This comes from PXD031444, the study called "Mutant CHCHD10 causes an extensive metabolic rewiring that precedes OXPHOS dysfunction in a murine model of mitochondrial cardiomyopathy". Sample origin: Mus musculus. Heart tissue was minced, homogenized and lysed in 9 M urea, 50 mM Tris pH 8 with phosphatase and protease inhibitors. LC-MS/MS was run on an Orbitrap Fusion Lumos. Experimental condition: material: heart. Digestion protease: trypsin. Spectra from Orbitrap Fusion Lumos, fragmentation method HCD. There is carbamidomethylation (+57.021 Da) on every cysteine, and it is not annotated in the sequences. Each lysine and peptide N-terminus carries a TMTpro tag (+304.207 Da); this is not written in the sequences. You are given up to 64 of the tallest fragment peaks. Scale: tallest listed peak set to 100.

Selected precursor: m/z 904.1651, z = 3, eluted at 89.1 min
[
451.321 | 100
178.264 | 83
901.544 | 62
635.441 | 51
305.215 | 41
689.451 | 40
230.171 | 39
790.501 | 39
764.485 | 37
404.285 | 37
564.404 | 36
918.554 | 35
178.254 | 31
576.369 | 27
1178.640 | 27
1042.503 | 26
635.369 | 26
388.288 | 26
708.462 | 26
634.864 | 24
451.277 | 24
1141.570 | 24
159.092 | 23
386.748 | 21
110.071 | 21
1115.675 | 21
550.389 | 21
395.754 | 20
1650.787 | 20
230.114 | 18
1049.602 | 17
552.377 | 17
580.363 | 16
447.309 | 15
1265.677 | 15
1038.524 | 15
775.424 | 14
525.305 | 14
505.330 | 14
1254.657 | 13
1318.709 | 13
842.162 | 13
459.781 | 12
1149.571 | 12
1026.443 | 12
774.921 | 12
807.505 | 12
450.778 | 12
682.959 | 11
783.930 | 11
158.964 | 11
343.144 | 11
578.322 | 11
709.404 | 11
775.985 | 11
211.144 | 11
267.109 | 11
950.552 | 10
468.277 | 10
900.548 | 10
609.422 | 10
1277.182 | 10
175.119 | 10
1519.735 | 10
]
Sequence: VTALTQMESACVTIHEALK (confident, 99%)
PTMs: only the fixed ones
Precursor mass error: +1.6 ppm
Explained intensity: 49%
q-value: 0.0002
Species: Mus musculus
Neutral mass: 2709.473 Da
Assignments: 451.321 is y1; 901.544 is y5; 635.441 is y3; 305.215 is whole tag; 689.451 is b4; 790.501 is b5; 764.485 is y4; 404.285 is b1; 564.404 is y2; 918.554 is b6; 576.369 is b3; 1178.640 is b8; 451.277 is y5++; 110.071 is imm H; 1115.675 is y7; 230.114 is internal TQ; 1049.602 is b7; 1265.677 is b9; 1038.524 is b16++; 505.330 is b2; 1318.709 is b10-H2O; 267.109 is internal HE; 900.548 is b6-H2O
Further peaks fit a co-eluting peptide: YTEQSEVIGNFTSQLSAVK, 3+, precursor 903.83. Ions: 550.389 is y2; 708.462 is y4; 1042.503 is b6; 1141.570 is b7; 1254.657 is b8